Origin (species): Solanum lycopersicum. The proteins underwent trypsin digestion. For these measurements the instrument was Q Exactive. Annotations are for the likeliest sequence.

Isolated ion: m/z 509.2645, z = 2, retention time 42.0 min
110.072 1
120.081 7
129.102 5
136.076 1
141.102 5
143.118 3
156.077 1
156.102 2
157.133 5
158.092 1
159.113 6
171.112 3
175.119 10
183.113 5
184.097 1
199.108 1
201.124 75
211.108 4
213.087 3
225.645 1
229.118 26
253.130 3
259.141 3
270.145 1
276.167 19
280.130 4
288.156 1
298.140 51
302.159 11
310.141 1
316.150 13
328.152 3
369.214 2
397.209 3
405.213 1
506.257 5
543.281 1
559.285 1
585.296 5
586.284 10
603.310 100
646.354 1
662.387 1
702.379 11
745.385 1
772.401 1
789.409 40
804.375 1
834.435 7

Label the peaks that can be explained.
- y1-NH3, 158.092
- internal PT-CO, 171.112
- y1, 175.119
- internal PT, 199.108
- a2, 201.124
- b2-H2O, 211.108
- b2, 229.118
- y2-NH3, 259.141
- y2, 276.167
- a3, 288.156
- b3-H2O, 298.140
- y5^2, 302.159
- internal PTE-H2O, 310.141
- b3, 316.150
- internal PTE, 328.152
- b4-H2O, 397.209
- y3, 405.213
- y4, 506.257
- y5-H2O, 585.296
- y5-NH3, 586.284
- y5, 603.310
- y6, 702.379
- y7, 789.409

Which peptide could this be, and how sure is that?
DLSVPTETR (99%)

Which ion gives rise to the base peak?
The peak at m/z 603.310 is assigned to y5, which represents the last 5 residues (PTETR), charge 1+.

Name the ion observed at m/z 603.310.
For m/z 603.310, the assignment is y5: the last 5 residues (PTETR), charge 1+.

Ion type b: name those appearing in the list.
b2 and b3.

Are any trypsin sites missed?
It has none.